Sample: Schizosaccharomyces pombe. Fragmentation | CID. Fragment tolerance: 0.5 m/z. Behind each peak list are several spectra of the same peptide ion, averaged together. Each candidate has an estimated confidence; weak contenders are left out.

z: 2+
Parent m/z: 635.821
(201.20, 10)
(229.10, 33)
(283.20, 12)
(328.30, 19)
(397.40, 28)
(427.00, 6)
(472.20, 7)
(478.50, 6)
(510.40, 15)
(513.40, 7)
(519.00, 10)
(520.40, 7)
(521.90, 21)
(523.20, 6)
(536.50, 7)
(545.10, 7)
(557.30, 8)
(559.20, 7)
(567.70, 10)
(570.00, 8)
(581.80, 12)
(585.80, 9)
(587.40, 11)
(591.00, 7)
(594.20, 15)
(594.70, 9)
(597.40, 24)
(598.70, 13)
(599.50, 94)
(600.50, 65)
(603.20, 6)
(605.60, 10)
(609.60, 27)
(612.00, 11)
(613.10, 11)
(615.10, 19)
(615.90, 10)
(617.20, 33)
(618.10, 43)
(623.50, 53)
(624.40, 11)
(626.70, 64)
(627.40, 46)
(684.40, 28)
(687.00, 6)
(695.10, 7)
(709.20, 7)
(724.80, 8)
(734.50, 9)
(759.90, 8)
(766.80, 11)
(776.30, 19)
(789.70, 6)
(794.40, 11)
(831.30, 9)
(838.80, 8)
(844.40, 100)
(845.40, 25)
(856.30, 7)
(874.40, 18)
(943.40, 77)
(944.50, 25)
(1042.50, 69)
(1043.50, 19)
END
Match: VEVVC[+57.0215]SSISYK [99%]
Formula: C55H91N13O19S | Monoisotopic mass: 1269.6275 Da | Backbone bonds with an ion: 7 of 10 | Source protein: DNA replication checkpoint protein tel2 (tel2, Q9P3W5) | Protein positions: 303-313 | Taxon: Schizosaccharomyces pombe
Ion assignments:
y(3)+ 397.40
y(4)+ 510.40
y(5)+ 597.40
y(6)+ 684.40
y(7)+ 844.40
y(8)+ 943.40
y(8)++ 472.20
y(9)+ 1042.50
y(9)++ 521.90
b(2)+ 229.10
b(3)+ 328.30
b(5)+ 587.40
b(8)+ 874.40
b(8)-H2O+ 856.30
a(2)+ 201.20
precursor-H2O++ 626.70
y(7)+ 13C 845.40
y(8)+ 13C 944.50
y(9)+ 13C 1043.50